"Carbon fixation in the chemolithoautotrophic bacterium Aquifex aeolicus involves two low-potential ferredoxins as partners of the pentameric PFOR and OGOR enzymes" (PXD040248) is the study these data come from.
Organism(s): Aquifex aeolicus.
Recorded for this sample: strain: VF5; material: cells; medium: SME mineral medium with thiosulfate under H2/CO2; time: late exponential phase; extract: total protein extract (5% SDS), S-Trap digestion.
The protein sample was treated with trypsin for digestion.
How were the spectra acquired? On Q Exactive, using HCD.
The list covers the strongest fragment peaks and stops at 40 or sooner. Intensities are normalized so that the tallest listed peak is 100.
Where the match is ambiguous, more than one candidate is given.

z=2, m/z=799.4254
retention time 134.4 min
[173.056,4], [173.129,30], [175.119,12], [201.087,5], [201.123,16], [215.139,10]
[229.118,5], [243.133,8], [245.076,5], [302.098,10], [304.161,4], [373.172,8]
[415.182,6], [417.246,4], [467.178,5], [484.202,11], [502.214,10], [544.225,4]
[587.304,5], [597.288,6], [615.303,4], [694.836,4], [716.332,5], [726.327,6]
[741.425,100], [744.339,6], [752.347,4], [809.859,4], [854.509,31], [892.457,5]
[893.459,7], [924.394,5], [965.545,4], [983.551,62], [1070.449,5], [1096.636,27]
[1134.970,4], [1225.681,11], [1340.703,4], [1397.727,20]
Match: SLGDEIEIPNLIER
Estimated probability: 0.99
PTMs: none; Elemental formula: C69H116N18O25; Precursor mass error: +0.2 ppm; Bond coverage: 10 of 13; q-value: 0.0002; Protein: Aconitate hydratase A (aco, O67656); Location: 595-608; Species: Aquifex aeolicus; Cleavage: one end was not made by the enzyme
Fragment matches: 175.119 [y1 +R], 304.161 [y2 +E], 417.246 [y3 +I], 741.425 [y6 +PNL], 854.509 [y7 +I], 983.551 [y8 +E], 1096.636 [y9 +I], 1225.681 [y10 +E], 1340.703 [y11 +D], 1397.727 [y12 +G], 201.123 [b2 +SL], 373.172 [b4 +GD], 502.214 [b5 +E], 615.303 [b6 +I], 744.339 [b7 +E], 965.545 [y8-H2O], 484.202 [b5-H2O], 597.288 [b6-H2O], 726.327 [b7-H2O], 173.129 [a2], 587.304 [a6], 173.056 [int(GD)], 215.139 [int(EI-CO)], 243.133 [int(EI)], 245.076 [int(DE)], 302.098 [int(GDE)], 415.182 [int(LGDE)]